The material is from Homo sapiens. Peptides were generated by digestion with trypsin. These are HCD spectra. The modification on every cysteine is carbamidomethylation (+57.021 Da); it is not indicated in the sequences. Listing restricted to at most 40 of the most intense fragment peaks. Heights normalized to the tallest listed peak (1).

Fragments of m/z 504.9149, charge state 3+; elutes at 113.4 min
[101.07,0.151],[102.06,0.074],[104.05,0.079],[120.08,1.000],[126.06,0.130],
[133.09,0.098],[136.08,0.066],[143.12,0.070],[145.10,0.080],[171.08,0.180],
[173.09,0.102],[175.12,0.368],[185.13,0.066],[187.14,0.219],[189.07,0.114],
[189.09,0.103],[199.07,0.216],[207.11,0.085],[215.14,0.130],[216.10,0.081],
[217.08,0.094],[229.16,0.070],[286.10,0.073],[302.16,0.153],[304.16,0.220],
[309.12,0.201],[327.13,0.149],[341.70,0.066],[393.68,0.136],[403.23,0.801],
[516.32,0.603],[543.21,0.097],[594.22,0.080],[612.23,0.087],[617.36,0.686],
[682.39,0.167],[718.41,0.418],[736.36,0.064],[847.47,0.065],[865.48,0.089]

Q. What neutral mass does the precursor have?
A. 1511.723 Da; that is (m/z − 1.00728) times 3.

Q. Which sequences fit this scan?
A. ESQDTSFTTLVER
How sure: 0.99

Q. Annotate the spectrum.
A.
175.12	y1
304.16	y2
403.23	y3
516.32	y4
617.36	y5
718.41	y6
865.48	y7
217.08	b2
847.47	y7-18
199.07	b2-18
327.13	b3-18
543.21	b5-18
102.06	a1
189.09	a2
187.14	TL-28 internal
215.14	TL internal
216.10	SQ internal
101.07	immonium Q
120.08	immonium F

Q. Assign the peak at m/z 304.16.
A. m/z 304.16 = y2; the last 2 residues (ER), charge 1+.